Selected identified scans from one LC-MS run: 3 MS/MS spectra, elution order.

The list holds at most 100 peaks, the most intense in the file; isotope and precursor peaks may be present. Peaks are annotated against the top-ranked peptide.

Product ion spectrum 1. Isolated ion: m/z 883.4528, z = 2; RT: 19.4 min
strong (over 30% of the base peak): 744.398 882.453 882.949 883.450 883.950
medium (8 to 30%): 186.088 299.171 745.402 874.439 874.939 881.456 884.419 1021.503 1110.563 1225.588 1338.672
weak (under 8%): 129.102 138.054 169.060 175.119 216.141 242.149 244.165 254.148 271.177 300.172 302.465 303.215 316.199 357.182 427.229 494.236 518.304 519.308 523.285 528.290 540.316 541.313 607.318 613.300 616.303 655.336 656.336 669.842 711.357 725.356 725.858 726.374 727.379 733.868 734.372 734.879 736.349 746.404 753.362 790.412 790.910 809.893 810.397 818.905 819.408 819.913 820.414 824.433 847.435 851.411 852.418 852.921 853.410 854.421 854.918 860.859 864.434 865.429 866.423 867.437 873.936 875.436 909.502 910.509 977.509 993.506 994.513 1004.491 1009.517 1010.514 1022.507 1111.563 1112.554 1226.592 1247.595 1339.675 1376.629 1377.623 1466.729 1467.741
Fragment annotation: y2+ +RK (303.215), y4+ +SQ (518.304), y6+ +PE (744.398), y7+ +H (881.456), y8+ +Q (1009.517), y9+ +T (1110.563), y10+ +D (1225.588), y10++ (613.300), y11+ +L (1338.672), y11++ (669.842), y12+ +Q (1466.729), y12++ (733.868), y13++ +I (790.412), y14++ +N (847.435), b2+ +AN (186.088), b3+ +I (299.171), b4+ +Q (427.229), b5+ +L (540.316), b6+ +D (655.336), b9+ +TQH (1021.503), b11+ +PE (1247.595), b14++ +SQR (809.893), y1-H2O+ (129.102), y7-NH3+ (864.434), y12-NH3++ (725.356), b2-NH3+ (169.060), b5-NH3+ (523.285), a3+ (271.177), a9+ (993.506), prec-NH3++ (874.439), prec++ (882.949), int. IQ (242.149), b3+ M+1 (300.172), y4+ M+1 (519.308), b6+ M+1 (656.336), y12-NH3++ M+1 (725.858), y12++ M+1 (734.372), y12++ M+2 (734.879), y6+ M+1 (745.402), y6+ M+2 (746.404), y13++ M+1 (790.910), b14++ M+1 (810.397), prec-NH3++ M+1 (874.939), prec-NH3++ M+2 (875.436), y7+ M+1 (882.453), prec++ M+1 (883.450), prec++ M+2 (883.950), a9+ M+1 (994.513), y8+ M+1 (1010.514), b9+ M+1 (1022.507), y9+ M+1 (1111.563), y10+ M+1 (1226.592), y11+ M+1 (1339.675), y12+ M+1 (1467.741)
Peptide candidates:
1. ANIQLDTQHPESQRK with an M+1 precursor (confident, 99%)
Chemical formula: C73H121N25O26
Bonds covered: 12 of 14
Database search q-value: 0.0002

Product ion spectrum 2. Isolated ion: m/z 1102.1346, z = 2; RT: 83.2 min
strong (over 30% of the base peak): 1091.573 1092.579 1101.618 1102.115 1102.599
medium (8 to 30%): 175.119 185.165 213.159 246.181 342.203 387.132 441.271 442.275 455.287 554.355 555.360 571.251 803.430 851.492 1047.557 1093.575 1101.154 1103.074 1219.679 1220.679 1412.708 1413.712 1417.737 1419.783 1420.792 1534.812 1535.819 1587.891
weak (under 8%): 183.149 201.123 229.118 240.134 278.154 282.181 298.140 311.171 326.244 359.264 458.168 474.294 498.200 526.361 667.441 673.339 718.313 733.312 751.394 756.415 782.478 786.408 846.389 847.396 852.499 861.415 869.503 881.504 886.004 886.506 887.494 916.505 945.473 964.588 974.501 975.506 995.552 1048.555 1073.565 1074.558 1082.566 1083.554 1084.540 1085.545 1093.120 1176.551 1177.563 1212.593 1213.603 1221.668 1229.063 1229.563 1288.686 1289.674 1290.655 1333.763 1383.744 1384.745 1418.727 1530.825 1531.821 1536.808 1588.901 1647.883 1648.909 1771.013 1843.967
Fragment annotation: y2+ +VK (246.181), y3+ +L (359.264), y4+ +D (474.294), y6+ +NY (751.394), y10+ (1091.573), y11+ +K (1219.679), y13+ +SI (1419.783), y14+ +D (1534.812), y15+ +I (1647.883), b2+ +VI (213.159), b3+ +L (326.244), b4+ +D (441.271), b5+ +L (554.355), b6+ +I (667.441), b7+ +D (782.478), b8+ +S (869.503), y10-H2O+ (1073.565), b8-H2O+ (851.492), b9-H2O+ (964.588), b13-H2O+ (1333.763), a2+ (185.165), a5+ (526.361), int. ILD (342.203), int. ILDL (455.287), b4+ M+1 (442.275), b5+ M+1 (555.360), b8-H2O+ M+1 (852.499), y10+ M+1 (1092.579), y10+ M+2 (1093.575), y11+ M+1 (1220.679), y13+ M+1 (1420.792), y14+ M+1 (1535.819)
Peptide candidates:
1. VILDLIDSIKPGSVNYDLVK with an M+2 precursor (confident, 99%)
Chemical formula: C101H169N23O31
Bonds covered: 13 of 19
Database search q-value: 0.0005

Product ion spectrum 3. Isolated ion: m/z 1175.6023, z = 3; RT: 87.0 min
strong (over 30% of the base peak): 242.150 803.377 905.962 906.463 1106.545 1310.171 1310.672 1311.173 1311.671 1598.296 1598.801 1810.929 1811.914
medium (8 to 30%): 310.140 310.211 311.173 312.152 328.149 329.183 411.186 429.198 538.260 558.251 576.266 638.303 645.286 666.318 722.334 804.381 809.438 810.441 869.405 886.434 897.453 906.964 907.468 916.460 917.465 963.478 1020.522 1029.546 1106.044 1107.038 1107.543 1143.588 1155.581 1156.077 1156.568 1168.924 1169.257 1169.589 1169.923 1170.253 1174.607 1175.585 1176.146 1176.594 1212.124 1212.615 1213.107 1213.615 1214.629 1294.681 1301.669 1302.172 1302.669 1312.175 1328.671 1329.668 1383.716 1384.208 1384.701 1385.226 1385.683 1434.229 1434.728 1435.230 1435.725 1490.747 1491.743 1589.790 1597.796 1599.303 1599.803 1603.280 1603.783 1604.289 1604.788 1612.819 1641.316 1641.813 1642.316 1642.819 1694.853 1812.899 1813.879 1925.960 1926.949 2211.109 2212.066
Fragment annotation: y4+ (538.260), y5+ +Q (666.318), y6+ +H (803.377), y7+ +I (916.460), y8+ +I (1029.546), y9+ +N (1143.588), y10+ +A (1214.629), y11+ +N (1328.671), y14+ +GNL (1612.819), y16+ +PT (1810.929), y16++ (905.962), y17+ +D (1925.960), y17++ (963.478), y20+ +GDI (2211.109), y20++ (1106.044), y21++ +V (1155.581), y22++ +L (1212.124), y24++ +PV (1310.171), y25++ +F (1383.716), y26++ +T (1434.229), y29++ +PTE (1597.796), y30++ +S (1641.316), b2+ +QL (242.150), b3+ +S (329.183), y16-NH3++ (897.453), y24-NH3++ (1301.669), b3-H2O+ (311.173), b3-NH3+ (312.152), b6-H2O+ (638.303), b8-H2O+ (886.434), b12-H2O+ (1294.681), b16-H2O+ (1694.853), prec-H2O+++ (1168.924), prec-NH3+++ (1169.257), int. PTE-H2O (310.140), int. PVL (310.211), int. PTE (328.149), int. PTET (429.198), int. PTETF (576.266), y6+ M+1 (804.381), y16++ M+1 (906.463), y16++ M+2 (906.964), y16++ M+3 (907.468), y7+ M+1 (917.465), y20++ M+1 (1106.545), y20++ M+2 (1107.038), y20++ M+3 (1107.543), y21++ M+1 (1156.077), prec-NH3+++ M+1 (1169.589), prec-NH3+++ M+2 (1169.923), prec-NH3+++ M+3 (1170.253), y24-NH3++ M+1 (1302.172), y24-NH3++ M+2 (1302.669), y24++ M+1 (1310.672), y24++ M+2 (1311.173), y24++ M+3 (1311.671), y11+ M+1 (1329.668), y25++ M+1 (1384.208), y25++ M+2 (1384.701), y26++ M+1 (1434.728), y26++ M+2 (1435.230), y26++ M+3 (1435.725), y29++ M+1 (1598.296), y29++ M+2 (1598.801), y29++ M+3 (1599.303), y30++ M+1 (1641.813), y30++ M+2 (1642.316), y30++ M+3 (1642.819), y17+ M+1 (1926.949)
Peptide candidates:
1. QLSPTETFPVLVGDIDPTGNLNANIIHQFTDR with an M+2 precursor (confident, 99%)
Chemical formula: C156H244N42O51
Bonds covered: 19 of 31
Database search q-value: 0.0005

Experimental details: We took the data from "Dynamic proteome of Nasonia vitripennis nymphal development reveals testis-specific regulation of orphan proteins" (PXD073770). Sample from Nasonia vitripennis. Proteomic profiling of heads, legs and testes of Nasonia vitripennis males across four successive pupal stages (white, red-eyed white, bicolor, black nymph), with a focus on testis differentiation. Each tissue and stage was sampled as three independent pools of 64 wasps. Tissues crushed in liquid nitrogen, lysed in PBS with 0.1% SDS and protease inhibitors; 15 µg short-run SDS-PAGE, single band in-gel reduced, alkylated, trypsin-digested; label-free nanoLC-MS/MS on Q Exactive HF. The peptides result from digestion with trypsin. Instrument = Q Exactive HF.